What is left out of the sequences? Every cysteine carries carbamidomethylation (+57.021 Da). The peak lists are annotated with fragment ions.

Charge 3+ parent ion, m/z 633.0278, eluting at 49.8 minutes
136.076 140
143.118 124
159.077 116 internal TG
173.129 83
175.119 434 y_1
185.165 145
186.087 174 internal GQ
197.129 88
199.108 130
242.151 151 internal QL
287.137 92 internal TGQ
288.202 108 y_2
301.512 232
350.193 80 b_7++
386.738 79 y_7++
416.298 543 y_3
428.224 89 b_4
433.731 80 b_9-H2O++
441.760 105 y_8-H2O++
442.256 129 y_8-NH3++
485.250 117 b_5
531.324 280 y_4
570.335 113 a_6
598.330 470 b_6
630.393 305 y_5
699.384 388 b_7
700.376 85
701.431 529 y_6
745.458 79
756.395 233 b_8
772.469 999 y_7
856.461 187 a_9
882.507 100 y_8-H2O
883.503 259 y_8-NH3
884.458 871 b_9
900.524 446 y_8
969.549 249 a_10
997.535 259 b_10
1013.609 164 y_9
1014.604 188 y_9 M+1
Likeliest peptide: ARAEGLTGQLQAAVDKLR, confident
PTMs: none; Molecular formula: C80H141N27O26; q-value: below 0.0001; Observed mass: 1896.062 Da; Order taken from the database: A1-E4

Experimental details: Organism: Streptomyces peucetius subsp. caesius. Enzyme: trypsin. These are HCD spectra acquired on Q Exactive HF.